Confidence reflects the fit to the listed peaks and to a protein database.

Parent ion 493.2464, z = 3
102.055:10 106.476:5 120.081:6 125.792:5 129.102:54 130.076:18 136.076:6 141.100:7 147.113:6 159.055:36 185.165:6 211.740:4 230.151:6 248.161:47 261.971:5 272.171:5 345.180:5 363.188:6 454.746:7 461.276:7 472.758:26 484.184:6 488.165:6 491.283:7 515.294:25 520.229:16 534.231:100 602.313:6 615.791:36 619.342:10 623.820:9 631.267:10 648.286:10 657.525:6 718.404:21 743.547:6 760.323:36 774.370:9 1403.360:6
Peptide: RFDDPEVQKDTK
Confidence: 99%
Modifications: none | Molecular formula: C63H100N18O23 | Share of listed intensity explained: 64% | Cleavages seen: 7 of 11 | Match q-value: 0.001 | Protein: Stress-70 protein, mitochondrial (hspa9.S, Q7ZX34) | Precursor neutral mass: 1476.717 Da | Stretches of unproven order: R1-D4, P5-E6
Marked peaks: [(534.231, "b4"), (129.102, "y1-H2O"), (248.161, "y2"), (760.323, "b6"), (615.791, "b10(2+)"), (472.758, "y8(2+)"), (718.404, "y6"), (102.055, "immonium E"), (619.342, "y5"), (491.283, "y4"), (147.113, "y1"), (230.151, "y2-H2O"), (602.313, "y5-NH3"), (363.188, "y3"), (120.081, "immonium F"), (345.180, "y3-H2O")]

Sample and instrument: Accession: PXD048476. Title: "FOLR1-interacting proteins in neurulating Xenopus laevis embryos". The sample derives from Xenopus laevis. Proteins were cut into peptides with trypsin. Tandem mass spectra were obtained on Q Exactive.